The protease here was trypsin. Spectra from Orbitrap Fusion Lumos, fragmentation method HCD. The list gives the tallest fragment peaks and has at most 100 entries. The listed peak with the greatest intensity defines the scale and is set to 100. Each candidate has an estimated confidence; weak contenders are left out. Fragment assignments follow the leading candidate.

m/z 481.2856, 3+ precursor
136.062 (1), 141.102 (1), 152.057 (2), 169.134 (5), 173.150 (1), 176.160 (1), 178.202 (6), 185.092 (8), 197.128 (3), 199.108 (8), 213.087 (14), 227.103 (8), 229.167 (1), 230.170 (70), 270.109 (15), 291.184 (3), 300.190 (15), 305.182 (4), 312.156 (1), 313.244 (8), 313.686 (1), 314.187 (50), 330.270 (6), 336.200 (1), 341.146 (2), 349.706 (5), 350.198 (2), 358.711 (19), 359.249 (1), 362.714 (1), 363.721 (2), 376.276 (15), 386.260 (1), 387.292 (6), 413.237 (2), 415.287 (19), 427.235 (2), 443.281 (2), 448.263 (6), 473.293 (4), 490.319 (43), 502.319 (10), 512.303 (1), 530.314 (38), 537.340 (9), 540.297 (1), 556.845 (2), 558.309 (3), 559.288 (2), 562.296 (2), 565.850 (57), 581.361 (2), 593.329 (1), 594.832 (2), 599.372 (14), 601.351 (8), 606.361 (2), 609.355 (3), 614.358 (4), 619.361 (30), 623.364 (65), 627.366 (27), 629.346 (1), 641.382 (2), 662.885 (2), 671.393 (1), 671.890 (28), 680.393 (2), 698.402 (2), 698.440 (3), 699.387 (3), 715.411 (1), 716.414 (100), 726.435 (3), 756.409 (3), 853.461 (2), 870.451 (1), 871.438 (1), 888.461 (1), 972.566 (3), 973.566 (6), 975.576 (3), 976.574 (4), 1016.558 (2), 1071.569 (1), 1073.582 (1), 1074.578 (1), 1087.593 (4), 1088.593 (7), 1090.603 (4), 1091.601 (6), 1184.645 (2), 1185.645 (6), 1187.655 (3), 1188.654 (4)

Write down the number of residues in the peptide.
Its length is 9 residues.

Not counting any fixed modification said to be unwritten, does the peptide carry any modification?
Yes, it has a TMT 6/10/11-plex tag on K5 and a TMT 6/10/11-plex tag on K9.

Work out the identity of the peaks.
a2 at 169.134 | int. PD-CO at 185.092 | b2 at 197.128 | int. PE-CO at 199.108 | int. PD at 213.087 | int. PE at 227.103 | cleaved tag at 230.170 | int. PDG at 270.109 | b3 at 312.156 | int. PEN at 341.146 | y4-H2O^2 at 349.706 | y4-NH3^2 at 350.198 | y4^2 at 358.711 | y1-NH3 at 359.249 | b5^2 at 363.721 | y1 at 376.276 | int. GK(+229.16)-CO at 387.292 | int. GK(+229.16) at 415.287 | y8^3 at 448.263 | y2-NH3 at 473.293 | y2 at 490.319 | int. DGK(+229.16) at 530.314 | y5^2 at 537.340 | y6-H2O^2 at 556.845 | y6^2 at 565.850 | y3-H2O at 601.351 | y7-H2O^2 at 614.358 | y3 at 619.361 | y7^2 at 623.364 | int. PDGK(+229.16) at 627.366 | int. GK(+229.16)PE at 641.382 | y8-H2O^2 at 662.885 | y8^2 at 671.890 | y4-H2O at 698.402 | a5 at 698.440 | y4-NH3 at 699.387 | y4 at 716.414 | b5 at 726.435 | int. PDGK(+229.16)PE at 853.461

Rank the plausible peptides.
VPDGK(+229.16)PENK(+229.16) [0.99]